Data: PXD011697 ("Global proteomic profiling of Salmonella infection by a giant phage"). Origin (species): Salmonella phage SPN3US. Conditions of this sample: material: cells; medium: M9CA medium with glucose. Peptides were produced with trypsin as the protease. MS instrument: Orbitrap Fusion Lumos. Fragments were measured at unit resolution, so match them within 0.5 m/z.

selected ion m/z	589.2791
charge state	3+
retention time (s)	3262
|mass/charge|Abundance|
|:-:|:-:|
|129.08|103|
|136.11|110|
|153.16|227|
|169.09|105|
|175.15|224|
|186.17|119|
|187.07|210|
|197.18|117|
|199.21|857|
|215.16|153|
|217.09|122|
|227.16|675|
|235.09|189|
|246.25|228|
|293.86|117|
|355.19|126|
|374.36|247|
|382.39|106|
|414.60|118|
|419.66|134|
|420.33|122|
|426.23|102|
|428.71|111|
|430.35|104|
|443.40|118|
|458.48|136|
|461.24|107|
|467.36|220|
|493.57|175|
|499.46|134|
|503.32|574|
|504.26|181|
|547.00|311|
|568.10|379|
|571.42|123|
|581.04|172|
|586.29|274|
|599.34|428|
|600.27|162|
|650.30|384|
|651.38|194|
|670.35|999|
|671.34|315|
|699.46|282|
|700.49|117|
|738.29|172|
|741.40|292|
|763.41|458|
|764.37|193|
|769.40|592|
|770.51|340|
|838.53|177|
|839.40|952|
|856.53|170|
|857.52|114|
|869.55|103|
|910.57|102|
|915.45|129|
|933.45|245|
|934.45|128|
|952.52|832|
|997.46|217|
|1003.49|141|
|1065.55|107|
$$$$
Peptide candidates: {"RPETDAVSM[Oxidation]LM[Oxidation]EQAR": "almost certain, 99%"}
Modified residues: oxidation on M9 and oxidation on M11; Formula: C70H120N22O27S2; Calculated mass: 1764.8135 Da; Share of listed intensity explained: 43%; Bond coverage: 10 of 14; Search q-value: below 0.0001; Measured neutral mass: 1764.815 Da; Order not fixed by the main ion series: R1-D5
Labelled peaks: 129.08 a1 | 175.15 y1 | 246.25 y2 | 355.19 a3 | 374.36 y3 | 382.39 y6^2 | 428.71 b8^2 | 499.46 y8^2 | 503.32 y4 | 504.26 y4 iso1 | 599.34 b5 | 600.27 b5 iso1 | 650.30 y5 | 651.38 y5 iso1 | 670.35 b6 | 671.34 b6 iso1 | 763.41 y6 | 764.37 y6 iso1 | 769.40 b7 | 770.51 b7 iso1 | 856.53 b8 | 857.52 b8 iso1 | 910.57 y7 | 997.46 y8 | 1003.49 b9